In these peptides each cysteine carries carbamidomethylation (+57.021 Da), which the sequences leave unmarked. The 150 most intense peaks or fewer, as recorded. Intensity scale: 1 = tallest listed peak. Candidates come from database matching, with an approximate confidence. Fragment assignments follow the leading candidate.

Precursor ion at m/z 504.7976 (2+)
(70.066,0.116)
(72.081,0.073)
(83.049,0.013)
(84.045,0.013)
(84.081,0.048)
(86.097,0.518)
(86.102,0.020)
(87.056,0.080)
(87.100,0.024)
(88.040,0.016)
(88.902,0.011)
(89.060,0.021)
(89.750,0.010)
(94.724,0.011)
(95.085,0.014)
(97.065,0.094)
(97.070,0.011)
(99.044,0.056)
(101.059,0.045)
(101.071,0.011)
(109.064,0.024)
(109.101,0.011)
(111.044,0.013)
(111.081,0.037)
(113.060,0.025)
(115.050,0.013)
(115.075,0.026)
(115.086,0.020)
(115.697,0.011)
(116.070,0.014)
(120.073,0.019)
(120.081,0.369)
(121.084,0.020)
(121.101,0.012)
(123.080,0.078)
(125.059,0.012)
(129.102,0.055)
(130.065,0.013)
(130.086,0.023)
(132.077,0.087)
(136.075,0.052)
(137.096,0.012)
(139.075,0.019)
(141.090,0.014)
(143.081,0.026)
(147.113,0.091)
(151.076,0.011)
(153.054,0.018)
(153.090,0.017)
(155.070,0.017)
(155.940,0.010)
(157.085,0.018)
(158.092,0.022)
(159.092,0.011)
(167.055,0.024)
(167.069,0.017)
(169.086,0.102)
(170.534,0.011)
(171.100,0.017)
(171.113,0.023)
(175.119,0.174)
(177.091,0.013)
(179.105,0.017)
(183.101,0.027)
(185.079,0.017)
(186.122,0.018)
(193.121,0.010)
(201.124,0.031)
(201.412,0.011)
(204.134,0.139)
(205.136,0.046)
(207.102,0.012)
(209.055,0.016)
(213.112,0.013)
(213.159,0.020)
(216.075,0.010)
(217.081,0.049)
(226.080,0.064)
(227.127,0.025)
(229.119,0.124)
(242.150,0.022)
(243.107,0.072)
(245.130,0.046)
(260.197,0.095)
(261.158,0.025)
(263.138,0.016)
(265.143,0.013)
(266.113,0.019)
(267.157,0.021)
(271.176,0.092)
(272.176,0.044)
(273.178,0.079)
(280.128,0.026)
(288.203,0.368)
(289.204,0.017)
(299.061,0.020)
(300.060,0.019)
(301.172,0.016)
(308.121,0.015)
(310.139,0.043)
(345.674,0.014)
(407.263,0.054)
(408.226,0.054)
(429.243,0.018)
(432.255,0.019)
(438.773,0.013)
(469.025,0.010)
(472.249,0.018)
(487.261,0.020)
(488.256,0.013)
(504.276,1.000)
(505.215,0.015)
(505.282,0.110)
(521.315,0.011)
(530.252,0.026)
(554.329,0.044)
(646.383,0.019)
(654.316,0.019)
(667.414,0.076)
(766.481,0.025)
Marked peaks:
72.08,immonium V
84.05,immonium Q-NH3
84.08,immonium K-NH3
86.10,immonium L/I
87.06,a1+
87.10,immonium L/I iso1
101.07,immonium Q
120.08,immonium F
121.08,immonium F iso1
129.10,y1-H2O+
130.09,y1-NH3+
147.11,y1+
226.08,b2-NH3+
243.11,b2+
260.20,y2+
407.26,y3+
408.23,internal LFF
554.33,y4+
667.41,y5+
766.48,y6+
Peptide call: NQVLFFLK
Reliability: 99%
Modifications: none | Molecular formula: C50H77N11O11 | Mass error: +0.2 ppm | Intensity explained: 30% | Cleavages seen: 6 of 7 | Neutral mass: 1007.581 Da | Order not shown by the fragments: N1-Q2

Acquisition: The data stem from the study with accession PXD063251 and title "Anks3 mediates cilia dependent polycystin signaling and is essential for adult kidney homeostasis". The analysed material came from Mus musculus. Sample details: strain: Pkd1 flox/flox; Pax8rtTA; TetOCre; material: primary kidney cell culture; extract: anti-Anks3 immunoprecipitate, 75 kDa gel band. The enzyme used for digestion was trypsin. The mass spectrometer was Q Exactive Plus.